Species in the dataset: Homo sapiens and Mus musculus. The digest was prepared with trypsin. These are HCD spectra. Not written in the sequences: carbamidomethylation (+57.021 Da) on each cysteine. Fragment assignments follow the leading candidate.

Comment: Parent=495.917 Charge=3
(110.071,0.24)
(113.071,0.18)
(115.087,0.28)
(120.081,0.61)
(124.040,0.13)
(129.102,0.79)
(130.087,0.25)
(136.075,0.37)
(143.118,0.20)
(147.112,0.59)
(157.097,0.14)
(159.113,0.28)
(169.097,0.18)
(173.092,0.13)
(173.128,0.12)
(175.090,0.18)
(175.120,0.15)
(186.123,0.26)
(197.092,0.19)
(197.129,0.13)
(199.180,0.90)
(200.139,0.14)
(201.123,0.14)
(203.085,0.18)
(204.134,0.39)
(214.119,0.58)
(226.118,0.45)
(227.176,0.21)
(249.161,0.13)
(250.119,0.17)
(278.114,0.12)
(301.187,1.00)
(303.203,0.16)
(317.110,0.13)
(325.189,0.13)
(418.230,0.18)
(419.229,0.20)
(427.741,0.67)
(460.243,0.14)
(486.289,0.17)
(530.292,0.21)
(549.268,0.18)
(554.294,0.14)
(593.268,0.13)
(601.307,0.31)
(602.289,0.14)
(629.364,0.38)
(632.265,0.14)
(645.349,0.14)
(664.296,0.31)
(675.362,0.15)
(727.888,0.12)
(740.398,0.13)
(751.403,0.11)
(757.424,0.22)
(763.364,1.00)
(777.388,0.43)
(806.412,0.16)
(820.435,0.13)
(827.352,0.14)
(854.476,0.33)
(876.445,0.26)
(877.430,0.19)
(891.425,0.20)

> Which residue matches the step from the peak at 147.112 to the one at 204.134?
The residue mass of glycine (G) is 57.021, which matches the gap of 57.022.

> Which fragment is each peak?
m/z 301.187: y3+
m/z 129.102: y1-H2O+
m/z 427.741: y8++
m/z 147.112: y1+
m/z 204.134: y2+
m/z 629.364: y6+
m/z 854.476: y8+
m/z 186.123: y2-H2O+
m/z 130.087: y1-NH3+
m/z 757.424: y7+
m/z 530.292: y5+
m/z 419.229: y8-NH3++
m/z 175.090: a2+
m/z 203.085: b2+
m/z 632.265: b7+
m/z 554.294: int(PQVTQ)
m/z 317.110: int(DSGG)
m/z 740.398: y7-NH3+
m/z 325.189: int(PQV)

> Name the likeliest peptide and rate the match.
1. MADSGGLPQVTQPGK [near certain]